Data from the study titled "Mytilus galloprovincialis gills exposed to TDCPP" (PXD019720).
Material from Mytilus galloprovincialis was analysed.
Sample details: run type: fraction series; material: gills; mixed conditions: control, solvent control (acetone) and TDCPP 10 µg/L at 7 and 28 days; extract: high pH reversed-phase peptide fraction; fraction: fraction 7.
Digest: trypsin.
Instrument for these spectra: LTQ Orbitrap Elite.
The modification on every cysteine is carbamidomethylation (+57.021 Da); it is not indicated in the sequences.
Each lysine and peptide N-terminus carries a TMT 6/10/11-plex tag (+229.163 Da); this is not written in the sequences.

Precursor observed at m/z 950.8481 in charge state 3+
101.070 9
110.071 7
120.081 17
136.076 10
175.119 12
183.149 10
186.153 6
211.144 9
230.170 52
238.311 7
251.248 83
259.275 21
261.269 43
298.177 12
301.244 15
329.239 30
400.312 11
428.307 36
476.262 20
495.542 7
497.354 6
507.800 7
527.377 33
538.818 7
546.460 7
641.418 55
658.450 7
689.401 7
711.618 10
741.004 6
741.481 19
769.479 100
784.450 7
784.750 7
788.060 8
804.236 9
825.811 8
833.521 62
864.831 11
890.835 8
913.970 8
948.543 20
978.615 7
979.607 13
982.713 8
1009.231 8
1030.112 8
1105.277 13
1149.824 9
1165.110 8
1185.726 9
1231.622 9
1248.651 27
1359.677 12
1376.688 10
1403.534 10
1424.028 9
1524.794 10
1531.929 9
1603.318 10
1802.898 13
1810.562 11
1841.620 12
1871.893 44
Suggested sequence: VVVNQPISFNFQGQDDKPGFR
Chance of being right: 99%
Matched intensity: 53% | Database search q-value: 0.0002 | Measured neutral mass: 2849.522 Da
Ion assignments: 101.070 imm. Q, 120.081 imm. F, 175.119 y1, 183.149 PI-CO internal, 211.144 PI internal, 230.170 cleaved tag, 298.177 PIS internal, 301.244 a1, 329.239 b1, 400.312 a2, 428.307 b2, 476.262 y4, 527.377 b3, 641.418 b4, 741.481 a5, 769.479 b5, 833.521 y5, 948.543 y6, 979.607 b7, 1231.622 y9-NH3, 1248.651 y9, 1359.677 y10-NH3